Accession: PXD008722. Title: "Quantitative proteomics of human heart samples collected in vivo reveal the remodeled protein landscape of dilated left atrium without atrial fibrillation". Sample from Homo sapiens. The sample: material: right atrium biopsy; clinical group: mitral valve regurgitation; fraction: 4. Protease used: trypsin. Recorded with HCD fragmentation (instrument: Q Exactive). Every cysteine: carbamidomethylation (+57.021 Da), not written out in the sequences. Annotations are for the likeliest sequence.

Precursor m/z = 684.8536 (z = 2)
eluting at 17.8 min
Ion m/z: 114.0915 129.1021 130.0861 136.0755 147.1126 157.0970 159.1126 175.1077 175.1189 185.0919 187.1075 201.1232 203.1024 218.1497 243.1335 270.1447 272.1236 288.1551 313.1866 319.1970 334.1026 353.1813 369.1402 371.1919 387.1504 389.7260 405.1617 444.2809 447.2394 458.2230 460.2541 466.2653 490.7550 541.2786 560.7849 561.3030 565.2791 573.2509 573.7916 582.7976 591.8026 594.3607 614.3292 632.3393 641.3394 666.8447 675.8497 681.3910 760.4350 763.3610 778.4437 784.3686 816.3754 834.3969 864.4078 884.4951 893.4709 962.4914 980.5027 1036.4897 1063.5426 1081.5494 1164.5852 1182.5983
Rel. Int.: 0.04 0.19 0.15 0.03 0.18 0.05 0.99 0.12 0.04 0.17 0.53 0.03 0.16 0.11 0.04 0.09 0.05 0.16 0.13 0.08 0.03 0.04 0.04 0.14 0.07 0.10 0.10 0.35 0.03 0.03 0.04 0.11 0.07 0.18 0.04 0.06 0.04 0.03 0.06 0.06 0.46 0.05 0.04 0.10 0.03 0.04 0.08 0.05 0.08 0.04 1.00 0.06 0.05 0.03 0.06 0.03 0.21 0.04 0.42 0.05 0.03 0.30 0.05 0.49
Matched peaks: 147.1126 (y1+); 218.1497 (y2+); 319.1970 (y3+); 466.2653 (y4+); 594.3607 (y5+); 681.3910 (y6+); 778.4437 (y7+); 389.7260 (y7++); 893.4709 (y8+); 447.2394 (y8++); 980.5027 (y9+); 490.7550 (y9++); 1081.5494 (y10+); 541.2786 (y10++); 1182.5983 (y11+); 591.8026 (y11++); 641.3394 (y12++); 187.1075 (b2+); 288.1551 (b3+); 129.1021 (y1-H2O+); 130.0861 (y1-NH3+); 201.1232 (y2-NH3+); 760.4350 (y7-H2O+); 962.4914 (y9-H2O+); 1063.5426 (y10-H2O+); 1164.5852 (y11-H2O+); 582.7976 (y11-H2O++); 270.1447 (b3-H2O+); 371.1919 (b4-H2O+); 458.2230 (b5-H2O+); 573.2509 (b6-H2O+); 159.1126 (a2+); 675.8497 (precursor-H2O++); 157.0970 (internal PS-CO); 175.1077 (internal TT-CO); 185.0919 (internal PS); 203.1024 (internal TT); 313.1866 (internal PSK); 387.1504 (internal SN[Deamidated]PS); 405.1617 (internal TTSN[Deamidated]); 460.2541 (internal PSKF); 561.3030 (internal PSKFT); 632.3393 (internal PSKFTA)
Candidates:
- SVTTSN[Deamidated]PSKFTAK, almost certain
Formula: C59H97N15O22; Theoretical neutral mass: 1367.6933 Da; Precursor error: -0.4 ppm; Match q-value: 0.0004; Organism: Homo sapiens